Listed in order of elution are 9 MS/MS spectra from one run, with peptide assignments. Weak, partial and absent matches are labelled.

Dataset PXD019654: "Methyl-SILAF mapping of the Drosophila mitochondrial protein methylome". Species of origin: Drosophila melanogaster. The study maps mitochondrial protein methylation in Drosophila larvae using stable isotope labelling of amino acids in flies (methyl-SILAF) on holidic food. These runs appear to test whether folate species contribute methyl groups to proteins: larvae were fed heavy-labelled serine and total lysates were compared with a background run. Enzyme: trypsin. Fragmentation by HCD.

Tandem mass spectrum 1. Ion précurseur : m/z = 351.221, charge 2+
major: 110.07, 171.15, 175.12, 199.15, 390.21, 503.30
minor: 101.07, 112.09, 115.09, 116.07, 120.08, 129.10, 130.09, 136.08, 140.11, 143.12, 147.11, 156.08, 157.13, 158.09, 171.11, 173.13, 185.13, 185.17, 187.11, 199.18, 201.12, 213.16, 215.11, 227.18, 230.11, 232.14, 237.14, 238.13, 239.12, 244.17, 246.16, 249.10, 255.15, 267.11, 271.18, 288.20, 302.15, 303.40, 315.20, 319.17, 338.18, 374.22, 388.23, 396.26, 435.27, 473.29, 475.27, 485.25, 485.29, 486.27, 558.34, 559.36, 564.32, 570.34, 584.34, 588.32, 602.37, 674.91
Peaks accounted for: [(112.09, "imm R-17"), (157.13, "internal-LA-28"), (158.09, "y1-17"), (171.15, "a2"), (175.12, "y1"), (185.13, "internal-LA"), (185.17, "internal-VL-28"), (199.15, "b2"), (213.16, "internal-VL"), (215.11, "y2-17"), (232.14, "y2"), (302.15, "y3-17"), (319.17, "y3"), (390.21, "y4"), (485.29, "y5-18"), (486.27, "y5-17"), (503.30, "y5"), (602.37, "y6")]
Candidate peptides:
- VVLASGR 95%

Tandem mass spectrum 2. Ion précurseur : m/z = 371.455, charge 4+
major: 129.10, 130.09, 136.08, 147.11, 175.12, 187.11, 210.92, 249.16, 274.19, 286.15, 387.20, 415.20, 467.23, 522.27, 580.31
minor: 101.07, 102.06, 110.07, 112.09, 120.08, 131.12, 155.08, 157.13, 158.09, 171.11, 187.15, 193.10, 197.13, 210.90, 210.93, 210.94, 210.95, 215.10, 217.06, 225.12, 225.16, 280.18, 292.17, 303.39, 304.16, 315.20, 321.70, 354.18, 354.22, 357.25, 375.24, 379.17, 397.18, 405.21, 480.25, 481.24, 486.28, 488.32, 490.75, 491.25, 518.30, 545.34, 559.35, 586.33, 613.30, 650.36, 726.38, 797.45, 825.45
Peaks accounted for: [(102.06, "imm E"), (112.09, "imm R-17"), (129.10, "y1-18"), (130.09, "y1-17"), (147.11, "y1"), (286.15, "b2"), (387.20, "a3"), (397.18, "b3-18"), (415.20, "b3"), (486.28, "y8^2")]
Candidate peptides:
- REEPPTREELVK 90%
Protein's organism: Drosophila melanogaster

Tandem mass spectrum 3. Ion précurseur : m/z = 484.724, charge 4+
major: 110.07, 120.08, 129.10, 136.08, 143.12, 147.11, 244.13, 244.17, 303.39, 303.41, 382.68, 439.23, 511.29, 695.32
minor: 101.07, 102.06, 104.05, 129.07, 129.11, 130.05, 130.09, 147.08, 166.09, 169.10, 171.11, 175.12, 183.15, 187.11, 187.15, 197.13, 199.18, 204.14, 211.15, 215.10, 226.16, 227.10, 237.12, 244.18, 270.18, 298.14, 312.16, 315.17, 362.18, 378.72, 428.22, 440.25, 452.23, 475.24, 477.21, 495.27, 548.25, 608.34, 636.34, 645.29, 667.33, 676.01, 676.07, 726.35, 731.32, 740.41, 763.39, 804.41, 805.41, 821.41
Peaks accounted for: [(101.07, "imm Q"), (102.06, "imm E"), (104.05, "imm M"), (110.07, "imm H"), (120.08, "imm F"), (129.10, "y1-18"), (130.09, "y1-17"), (147.11, "y1"), (197.13, "a2"), (226.16, "y2-18"), (244.13, "y4^2"), (244.17, "y2"), (362.18, "b3"), (477.21, "b4"), (548.25, "b5"), (667.33, "a6"), (695.32, "b6"), (731.32, "y6")]
Candidate peptides:
- (pyro)-QIHDAFMNHKDEQDPK 98%
Protein's organism: Drosophila melanogaster

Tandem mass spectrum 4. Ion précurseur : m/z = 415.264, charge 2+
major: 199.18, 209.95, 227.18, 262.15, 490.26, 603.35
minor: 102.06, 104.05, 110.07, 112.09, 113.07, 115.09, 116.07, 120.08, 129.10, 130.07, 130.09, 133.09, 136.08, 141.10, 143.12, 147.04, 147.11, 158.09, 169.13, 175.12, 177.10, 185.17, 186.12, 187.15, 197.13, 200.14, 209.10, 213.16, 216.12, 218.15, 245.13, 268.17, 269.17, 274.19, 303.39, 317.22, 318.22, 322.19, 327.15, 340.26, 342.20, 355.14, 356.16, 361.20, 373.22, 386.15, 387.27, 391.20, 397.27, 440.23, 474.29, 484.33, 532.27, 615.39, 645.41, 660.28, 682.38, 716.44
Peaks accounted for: none made
Candidate peptides: unknown

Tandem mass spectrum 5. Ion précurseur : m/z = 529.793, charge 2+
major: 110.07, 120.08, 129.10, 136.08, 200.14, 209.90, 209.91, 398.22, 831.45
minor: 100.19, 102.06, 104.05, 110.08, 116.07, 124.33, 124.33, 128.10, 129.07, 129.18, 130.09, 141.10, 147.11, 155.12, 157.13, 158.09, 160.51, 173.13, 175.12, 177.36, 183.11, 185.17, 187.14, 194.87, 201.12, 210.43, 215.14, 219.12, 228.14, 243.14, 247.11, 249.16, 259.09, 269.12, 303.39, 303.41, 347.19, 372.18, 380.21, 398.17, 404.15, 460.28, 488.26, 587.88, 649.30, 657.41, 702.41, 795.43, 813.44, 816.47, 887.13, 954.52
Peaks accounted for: [(102.06, "imm E"), (129.10, "y1-18"), (130.09, "y1-17"), (147.11, "y1"), (200.14, "a2"), (228.14, "b2"), (347.19, "y3"), (372.18, "internal-IEE"), (460.28, "y4"), (702.41, "y6"), (813.44, "y7-18"), (831.45, "y7")]
Candidate peptides:
- NIEEILAEK 85%

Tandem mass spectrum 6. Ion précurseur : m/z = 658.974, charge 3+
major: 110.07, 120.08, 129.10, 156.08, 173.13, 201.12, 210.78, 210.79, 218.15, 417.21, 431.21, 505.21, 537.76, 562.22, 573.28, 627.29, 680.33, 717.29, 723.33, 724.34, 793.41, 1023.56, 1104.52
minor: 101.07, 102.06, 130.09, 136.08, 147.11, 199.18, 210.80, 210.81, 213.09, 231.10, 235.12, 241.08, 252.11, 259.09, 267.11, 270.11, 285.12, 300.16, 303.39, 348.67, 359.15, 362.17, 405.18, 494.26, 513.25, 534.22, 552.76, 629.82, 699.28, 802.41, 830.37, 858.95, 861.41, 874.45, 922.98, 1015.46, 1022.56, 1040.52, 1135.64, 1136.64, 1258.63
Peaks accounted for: none made
Candidate peptides: no confident match

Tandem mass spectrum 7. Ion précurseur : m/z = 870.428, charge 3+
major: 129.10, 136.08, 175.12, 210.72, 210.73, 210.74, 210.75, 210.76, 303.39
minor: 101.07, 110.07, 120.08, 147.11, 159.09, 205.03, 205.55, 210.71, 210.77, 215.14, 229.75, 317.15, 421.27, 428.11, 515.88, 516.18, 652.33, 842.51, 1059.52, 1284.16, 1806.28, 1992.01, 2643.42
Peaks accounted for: none made
Candidate peptides: no peptide assigned

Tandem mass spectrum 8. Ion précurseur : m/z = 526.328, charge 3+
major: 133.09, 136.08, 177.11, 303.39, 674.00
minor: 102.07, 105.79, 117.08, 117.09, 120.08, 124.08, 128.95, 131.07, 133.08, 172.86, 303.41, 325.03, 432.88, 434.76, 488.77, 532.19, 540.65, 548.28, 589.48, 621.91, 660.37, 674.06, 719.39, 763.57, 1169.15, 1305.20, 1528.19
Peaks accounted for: none made
Candidate peptides: no peptide assigned

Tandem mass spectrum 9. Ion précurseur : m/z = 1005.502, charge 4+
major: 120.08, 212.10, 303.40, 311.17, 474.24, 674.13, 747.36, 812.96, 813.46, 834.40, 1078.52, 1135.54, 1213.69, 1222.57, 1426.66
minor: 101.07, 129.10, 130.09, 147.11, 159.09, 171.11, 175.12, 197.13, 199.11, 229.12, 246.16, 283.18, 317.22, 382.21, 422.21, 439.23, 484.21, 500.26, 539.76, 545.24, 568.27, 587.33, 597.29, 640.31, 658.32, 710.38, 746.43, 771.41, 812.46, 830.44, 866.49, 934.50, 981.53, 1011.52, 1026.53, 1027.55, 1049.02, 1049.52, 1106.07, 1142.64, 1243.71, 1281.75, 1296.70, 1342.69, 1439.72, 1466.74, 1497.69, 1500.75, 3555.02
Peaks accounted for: none made
Candidate peptides: unassigned